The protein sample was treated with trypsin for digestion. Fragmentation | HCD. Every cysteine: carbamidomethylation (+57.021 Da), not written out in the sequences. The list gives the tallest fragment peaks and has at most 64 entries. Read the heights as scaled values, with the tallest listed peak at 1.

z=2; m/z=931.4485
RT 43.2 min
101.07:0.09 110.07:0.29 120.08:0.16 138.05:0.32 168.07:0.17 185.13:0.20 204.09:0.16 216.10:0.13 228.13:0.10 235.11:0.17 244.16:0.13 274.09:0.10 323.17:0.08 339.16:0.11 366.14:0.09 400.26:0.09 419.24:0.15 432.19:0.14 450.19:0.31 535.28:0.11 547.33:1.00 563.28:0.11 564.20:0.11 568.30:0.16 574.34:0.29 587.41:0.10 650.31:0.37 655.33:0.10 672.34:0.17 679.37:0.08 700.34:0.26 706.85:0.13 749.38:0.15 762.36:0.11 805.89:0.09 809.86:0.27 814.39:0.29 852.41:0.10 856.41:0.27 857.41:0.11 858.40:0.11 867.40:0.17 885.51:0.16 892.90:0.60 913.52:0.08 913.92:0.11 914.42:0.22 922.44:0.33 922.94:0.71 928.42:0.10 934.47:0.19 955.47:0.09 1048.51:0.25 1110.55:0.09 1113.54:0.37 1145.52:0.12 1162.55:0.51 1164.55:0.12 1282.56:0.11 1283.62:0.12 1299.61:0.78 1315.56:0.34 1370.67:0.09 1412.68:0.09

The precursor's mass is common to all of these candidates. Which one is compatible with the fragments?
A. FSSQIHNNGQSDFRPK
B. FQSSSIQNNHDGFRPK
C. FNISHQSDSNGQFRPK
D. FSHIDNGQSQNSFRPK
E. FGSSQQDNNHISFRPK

It is A, FSSQIHNNGQSDFRPK.

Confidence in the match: 99%
Ions assigned: 101.07 (imm Q); 110.07 (imm H); 120.08 (imm F); 216.10 (internal SQ); 235.11 (b2+); 244.16 (y2+); 400.26 (y3+); 432.19 (b4-H2O+); 450.19 (b4+); 535.28 (a5+); 547.33 (y4+); 563.28 (b5+); 650.31 (y11++); 672.34 (a6+); 700.34 (b6+); 706.85 (y12++); 749.38 (y6+); 762.36 (y13-NH3++); 805.89 (y14-NH3++); 809.86 (b14++); 814.39 (b7+); 858.40 (b15++); 922.44 (precursor-H2O++); 922.94 (precursor-NH3++); 928.42 (b8+); 934.47 (y8+); 1048.51 (y9+); 1145.52 (y10-NH3+); 1162.55 (y10+); 1299.61 (y11+); 1315.56 (b12+); 1412.68 (y12+)